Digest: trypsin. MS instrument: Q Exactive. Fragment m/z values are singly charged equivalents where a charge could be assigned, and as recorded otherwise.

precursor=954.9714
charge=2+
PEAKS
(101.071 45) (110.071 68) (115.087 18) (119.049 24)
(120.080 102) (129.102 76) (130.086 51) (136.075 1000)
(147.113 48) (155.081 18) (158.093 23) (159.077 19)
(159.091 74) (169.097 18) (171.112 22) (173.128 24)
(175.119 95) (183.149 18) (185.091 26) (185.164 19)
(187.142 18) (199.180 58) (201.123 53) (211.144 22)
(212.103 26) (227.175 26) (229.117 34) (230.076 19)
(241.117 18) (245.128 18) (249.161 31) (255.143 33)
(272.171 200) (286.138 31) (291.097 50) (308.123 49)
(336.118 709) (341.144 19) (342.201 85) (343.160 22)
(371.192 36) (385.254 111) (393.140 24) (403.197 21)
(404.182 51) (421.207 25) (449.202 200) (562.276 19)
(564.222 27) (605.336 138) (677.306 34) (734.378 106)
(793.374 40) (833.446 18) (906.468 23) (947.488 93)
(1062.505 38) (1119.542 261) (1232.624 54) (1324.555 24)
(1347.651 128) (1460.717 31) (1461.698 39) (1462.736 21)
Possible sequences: {"DGYIIDLGDNVEGYLPR": 0.99}
Modified residues: none
Error: +0.9 ppm
Intensity explained: 77%
Bond coverage: 13 of 16
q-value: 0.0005
Neutral mass: 1907.928 Da
Stretches of unproven order: D1-Y3, G13-Y14
Explained peaks: 136.075 = Y immonium; 158.093 = y1-NH3; 171.112 = internal LG; 175.119 = y1; 183.149 = internal LP-CO; 199.180 = internal II-CO; 201.123 = internal ID-CO; 211.144 = internal LP; 227.175 = internal II; 229.117 = internal ID; 230.076 = internal DN; 255.143 = y2-NH3; 272.171 = y2; 286.138 = internal DLG; 308.123 = a3; 336.118 = b3; 342.201 = internal IID; 343.160 = internal NVE; 385.254 = y3; 421.207 = a4; 449.202 = b4; 562.276 = b5; 605.336 = y5; 677.306 = b6; 734.378 = y6; 833.446 = y7; 947.488 = y8; 1062.505 = y9; 1119.542 = y10; 1232.624 = y11; 1347.651 = y12; 1460.717 = y13